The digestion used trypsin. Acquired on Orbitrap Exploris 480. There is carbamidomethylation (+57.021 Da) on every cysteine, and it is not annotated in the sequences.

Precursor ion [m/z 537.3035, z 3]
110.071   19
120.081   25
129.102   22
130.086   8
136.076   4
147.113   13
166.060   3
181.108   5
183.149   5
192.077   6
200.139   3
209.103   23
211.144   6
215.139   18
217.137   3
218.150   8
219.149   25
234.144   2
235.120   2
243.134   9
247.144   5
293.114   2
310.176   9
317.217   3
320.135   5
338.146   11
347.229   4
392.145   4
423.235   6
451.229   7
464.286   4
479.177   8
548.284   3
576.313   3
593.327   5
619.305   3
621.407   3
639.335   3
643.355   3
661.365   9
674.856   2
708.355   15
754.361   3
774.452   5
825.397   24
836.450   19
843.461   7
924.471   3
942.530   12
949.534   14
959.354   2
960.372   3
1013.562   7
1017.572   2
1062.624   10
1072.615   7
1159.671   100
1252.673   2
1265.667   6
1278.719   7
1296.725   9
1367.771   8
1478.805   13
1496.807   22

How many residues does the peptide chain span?
It has 14 residues.

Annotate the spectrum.
| m/z | ion |
|---|---|
| 147.113 | y1 |
| 218.150 | y2 |
| 317.217 | y3 |
| 464.286 | y4 |
| 593.327 | y5 |
| 708.355 | y6 |
| 836.450 | y7 |
| 949.534 | y8 |
| 1062.624 | y9 |
| 1159.671 | y10 |
| 1296.725 | y11 |
| 1367.771 | y12 |
| 1496.807 | y13 |
| 243.134 | b2 |
| 451.229 | b4 |
| 548.284 | b5 |
| 661.365 | b6 |
| 774.452 | b7 |
| 1017.572 | b9 |
| 129.102 | y1-H2O |
| 130.086 | y1-NH3 |
| 200.139 | y2-H2O |
| 1278.719 | y11-H2O |
| 1478.805 | y13-H2O |
| 643.355 | b6-H2O |
| 215.139 | a2 |
| 423.235 | a4 |
| 181.108 | int(AH-CO) |
| 183.149 | int(PL-CO) |
| 209.103 | int(AH) |
| 211.144 | int(PL) |
| 235.120 | int(HP) |
| 320.135 | int(EAH-H2O) |
| 338.146 | int(EAH) |
| 392.145 | int(DEF) |
| 110.071 | immonium H |
| 120.081 | immonium F |

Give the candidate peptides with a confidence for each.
{"LEAHPLIKDEFVAK": "99%"}
Looks chimeric with: FVADYEISK, 2+, precursor 536.27. Ions: y2 234.144, b2 247.144, y3 347.229, y5 639.335, y6 754.361, y7 825.397, y8 924.471